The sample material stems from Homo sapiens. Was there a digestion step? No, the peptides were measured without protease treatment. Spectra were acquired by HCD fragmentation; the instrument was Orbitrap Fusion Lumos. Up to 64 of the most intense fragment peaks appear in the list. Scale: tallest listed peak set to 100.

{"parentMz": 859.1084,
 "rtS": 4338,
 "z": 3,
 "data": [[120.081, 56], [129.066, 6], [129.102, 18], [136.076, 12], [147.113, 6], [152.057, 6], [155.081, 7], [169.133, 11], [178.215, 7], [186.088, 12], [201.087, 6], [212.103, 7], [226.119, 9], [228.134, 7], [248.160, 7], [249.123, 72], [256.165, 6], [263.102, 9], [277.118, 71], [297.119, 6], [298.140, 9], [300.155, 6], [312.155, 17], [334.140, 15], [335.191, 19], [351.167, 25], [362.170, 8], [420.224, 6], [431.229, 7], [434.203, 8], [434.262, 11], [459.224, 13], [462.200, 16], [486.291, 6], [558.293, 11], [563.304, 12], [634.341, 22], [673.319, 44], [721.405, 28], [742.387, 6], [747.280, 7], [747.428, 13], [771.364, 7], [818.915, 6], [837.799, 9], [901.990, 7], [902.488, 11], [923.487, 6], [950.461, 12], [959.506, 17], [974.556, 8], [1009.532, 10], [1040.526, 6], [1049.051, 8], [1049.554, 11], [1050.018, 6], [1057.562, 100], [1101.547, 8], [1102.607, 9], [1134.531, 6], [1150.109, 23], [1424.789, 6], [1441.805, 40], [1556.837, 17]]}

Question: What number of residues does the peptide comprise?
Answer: It contains 23 residues.

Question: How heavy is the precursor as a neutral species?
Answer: From (m/z − 1.00728) × 3 we get 2574.303 Da.

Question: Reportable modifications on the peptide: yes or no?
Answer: Modifications to report: none.

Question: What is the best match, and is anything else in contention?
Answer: FEGQPVDFVDPNKQNLIAEVSTK (99%)

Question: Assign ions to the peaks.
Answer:
mz,ion
147.11,y(1)
248.16,y(2)
335.19,y(3)
434.26,y(4)
563.30,y(5)
634.34,y(6)
747.43,y(7)
974.56,y(9)
1102.61,y(10)
1441.81,y(13)
721.41,y(13)²⁺
1556.84,y(14)
901.99,y(16)²⁺
959.51,y(17)²⁺
1057.56,y(19)²⁺
1150.11,y(21)²⁺
277.12,b(2)
334.14,b(3)
462.20,b(4)
129.10,y(1)-H2O
1424.79,y(13)-NH3
1049.05,y(19)-NH3²⁺
249.12,a(2)
434.20,a(4)
186.09,GQ internal
201.09,AE internal
212.10,PN internal
226.12,QP internal
228.13,NL internal
263.10,DF internal
300.16,AEV internal
312.16,PVD internal
362.17,VDF internal
459.22,PVDF internal
558.29,PVDFV internal
673.32,PVDFVD internal
120.08,imm. F
902.49,y(16)²⁺ 13C
1049.55,y(19)-NH3²⁺ 13C

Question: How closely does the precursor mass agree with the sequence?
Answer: A theoretical m/z of 859.1061 puts the error at +2.6 ppm.